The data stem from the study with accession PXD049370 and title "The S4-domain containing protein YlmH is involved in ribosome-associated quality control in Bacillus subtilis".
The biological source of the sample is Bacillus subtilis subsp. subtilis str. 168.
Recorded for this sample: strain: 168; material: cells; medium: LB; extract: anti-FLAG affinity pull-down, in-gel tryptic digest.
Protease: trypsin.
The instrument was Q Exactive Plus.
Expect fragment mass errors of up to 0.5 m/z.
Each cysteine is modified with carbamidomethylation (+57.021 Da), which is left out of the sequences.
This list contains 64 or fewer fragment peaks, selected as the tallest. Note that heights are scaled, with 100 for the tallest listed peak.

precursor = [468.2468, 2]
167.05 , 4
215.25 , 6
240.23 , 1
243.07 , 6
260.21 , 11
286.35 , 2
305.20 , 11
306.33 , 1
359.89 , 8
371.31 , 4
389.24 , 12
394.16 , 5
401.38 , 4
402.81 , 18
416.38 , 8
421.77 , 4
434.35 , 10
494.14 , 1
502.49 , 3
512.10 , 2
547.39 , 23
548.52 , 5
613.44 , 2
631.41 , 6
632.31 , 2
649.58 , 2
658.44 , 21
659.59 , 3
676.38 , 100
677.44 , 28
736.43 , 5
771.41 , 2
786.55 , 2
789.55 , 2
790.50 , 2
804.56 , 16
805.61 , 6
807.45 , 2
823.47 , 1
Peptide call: MKQ(deam)IESAK
Reliability: 99%
Formula: C39H70N10O14S; Theoretical neutral mass: 934.4794 Da; Mass error: -0.3 ppm; Bonds covered: 7 of 7; Source protein: 23S rRNA (guanosine(2553)-2'-O)-methyltransferase RlmP (rlmP, P94538); Neutral mass: 934.479 Da; Order not fixed by the main ion series: none
Peak assignments: 260.21: b_2, 305.20: y_3, 359.89: b_6(2+), 371.31: b_3-18, 389.24: b_3, 402.81: y_7(2+), 416.38: y_4-18, 434.35: y_4, 502.49: b_4, 547.39: y_5, 548.52: y_5 13C, 631.41: b_5, 632.31: b_5 13C, 658.44: y_6-18, 659.59: y_6-18 13C, 676.38: y_6, 677.44: y_6 13C, 771.41: b_7-18, 786.55: y_7-18, 789.55: b_7, 804.56: y_7, 805.61: y_7 13C